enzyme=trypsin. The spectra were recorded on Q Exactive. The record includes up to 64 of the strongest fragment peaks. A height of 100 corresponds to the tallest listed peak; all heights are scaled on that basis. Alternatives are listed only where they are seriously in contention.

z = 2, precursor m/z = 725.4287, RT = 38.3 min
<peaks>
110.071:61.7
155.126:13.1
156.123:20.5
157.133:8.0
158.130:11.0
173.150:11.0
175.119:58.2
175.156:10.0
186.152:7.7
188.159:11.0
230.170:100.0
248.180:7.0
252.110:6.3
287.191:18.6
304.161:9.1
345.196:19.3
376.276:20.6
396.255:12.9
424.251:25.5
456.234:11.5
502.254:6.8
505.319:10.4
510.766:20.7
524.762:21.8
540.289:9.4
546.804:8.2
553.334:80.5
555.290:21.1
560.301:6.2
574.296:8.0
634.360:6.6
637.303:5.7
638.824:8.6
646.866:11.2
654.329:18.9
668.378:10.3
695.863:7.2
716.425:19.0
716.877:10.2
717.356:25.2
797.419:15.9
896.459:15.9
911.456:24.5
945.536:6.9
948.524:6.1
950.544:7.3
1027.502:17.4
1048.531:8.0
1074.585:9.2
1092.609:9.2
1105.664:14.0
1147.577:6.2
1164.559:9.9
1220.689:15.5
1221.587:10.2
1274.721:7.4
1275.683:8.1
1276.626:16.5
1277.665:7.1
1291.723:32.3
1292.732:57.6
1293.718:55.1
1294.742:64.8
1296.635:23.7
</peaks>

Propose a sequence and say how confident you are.
(+229.16)-N(+0.98)GGK(+229.16)EEK(+229.16) [probable]

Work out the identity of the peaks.
y1 (376.276) | y2 (505.319) | y3 (634.360) | y6 (1105.664) | y6++ (553.334) | b1 (345.196) | b5 (945.536) | b6 (1074.585) | precursor-H2O++ (716.425) | whole tag (230.170)

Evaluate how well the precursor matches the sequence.
The computed m/z is 725.4294; the error is therefore -1.0 ppm.

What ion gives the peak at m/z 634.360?
Identity of m/z 634.360: y3 - the last 3 residues (EEK), charge 1+.

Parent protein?
Complement C3 (C3, Q2UVX4), residues 565 to 571.